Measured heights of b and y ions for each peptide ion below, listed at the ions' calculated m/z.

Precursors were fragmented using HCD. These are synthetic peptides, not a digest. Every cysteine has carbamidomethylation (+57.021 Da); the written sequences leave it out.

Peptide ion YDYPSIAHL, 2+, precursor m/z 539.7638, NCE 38
132.102 / 20 = y_1
269.161 / 1000 = y_2
279.098 / 600 = b_2
319.187 / 230 = y_6^2
340.198 / 390 = y_3
442.161 / 10 = b_3
453.282 / 120 = y_4
540.314 / 270 = y_5
637.367 / 510 = y_6
800.430 / 100 = y_7
915.457 / 40 = y_8

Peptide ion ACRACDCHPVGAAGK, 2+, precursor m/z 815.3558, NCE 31
204.134 / 120 = y_2
275.171 / 160 = y_3
346.208 / 130 = y_4
388.176 / 150 = b_3
403.230 / 440 = y_5
516.184 / 370 = b_8^2
564.710 / 150 = b_9^2
599.351 / 820 = y_7
614.244 / 310 = b_10^2
642.755 / 360 = b_11^2
678.274 / 860 = b_12^2
713.792 / 700 = b_13^2
734.271 / 800 = b_6
742.303 / 340 = b_14^2
894.302 / 160 = b_7
896.441 / 160 = y_9
1031.360 / 1000 = b_8
1227.482 / 340 = b_10
1242.535 / 170 = y_12

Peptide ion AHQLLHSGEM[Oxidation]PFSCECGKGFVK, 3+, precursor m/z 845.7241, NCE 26
147.113 / 167 = y_1
209.103 / 1000 = b_2
337.162 / 417 = b_3
450.246 / 250 = b_4
450.271 / 83 = y_4
487.246 / 250 = b_9^2
542.749 / 83 = y_9^2
560.764 / 500 = b_10^2
563.330 / 250 = b_5
586.265 / 167 = y_10^2
635.388 / 83 = y_6
682.824 / 167 = b_12^2
700.389 / 167 = b_6
708.326 / 500 = y_12^2
787.421 / 83 = b_7
795.418 / 167 = y_7
870.877 / 83 = b_15^2
874.876 / 83 = y_15^2
918.392 / 167 = y_16^2
924.461 / 83 = y_8
986.921 / 333 = y_17^2
1043.451 / 250 = b_18^2
1084.491 / 167 = y_9
1100.005 / 250 = y_19^2
1120.520 / 250 = b_10
1164.035 / 333 = y_20^2
1171.523 / 500 = y_10
1415.645 / 250 = y_12

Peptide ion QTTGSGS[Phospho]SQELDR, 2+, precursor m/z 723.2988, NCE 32
175.119 / 1000 = y_1
230.114 / 490 = b_2
290.146 / 340 = y_2
403.230 / 510 = y_3
532.273 / 420 = y_4
660.331 / 250 = y_5
971.383 / 470 = y_8
1115.437 / 300 = y_10
1216.484 / 240 = y_11

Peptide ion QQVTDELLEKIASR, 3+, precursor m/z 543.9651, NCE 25
257.124 / 42 = b_2
333.188 / 21 = y_3
352.208 / 21 = y_6^2
408.751 / 42 = y_7^2
446.272 / 42 = y_4
465.293 / 62 = y_8^2
529.814 / 146 = y_9^2
574.367 / 21 = y_5
587.327 / 292 = y_10^2
637.851 / 1000 = y_11^2
687.385 / 562 = y_12^2
703.410 / 21 = y_6
751.415 / 21 = y_13^2

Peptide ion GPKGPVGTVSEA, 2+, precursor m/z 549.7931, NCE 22
219.098 / 200 = y_2
283.176 / 160 = b_3
306.130 / 640 = y_3
347.698 / 40 = b_8^2
397.232 / 160 = b_9^2
405.198 / 160 = y_4
440.748 / 240 = b_10^2
505.269 / 920 = b_11^2
536.319 / 520 = b_6
563.267 / 240 = y_6
593.341 / 80 = b_7
694.388 / 320 = b_8
793.457 / 1000 = b_9
816.410 / 160 = y_9
880.489 / 480 = b_10

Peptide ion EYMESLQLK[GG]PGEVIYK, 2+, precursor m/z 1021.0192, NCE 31
147.113 / 70 = y_1
293.113 / 200 = b_2
310.176 / 180 = y_2
423.260 / 110 = y_3
424.154 / 90 = b_3
522.329 / 70 = y_4
553.196 / 50 = b_4
640.228 / 40 = b_5
651.371 / 10 = y_5
753.312 / 60 = b_6
805.445 / 1000 = y_7
874.966 / 10 = y_14^2
881.371 / 60 = b_7
994.455 / 50 = b_8
1047.583 / 290 = y_8
1160.667 / 170 = y_9
1236.593 / 60 = b_9
1288.726 / 90 = y_10
1401.810 / 40 = y_11
1488.842 / 70 = y_12
1617.885 / 30 = y_13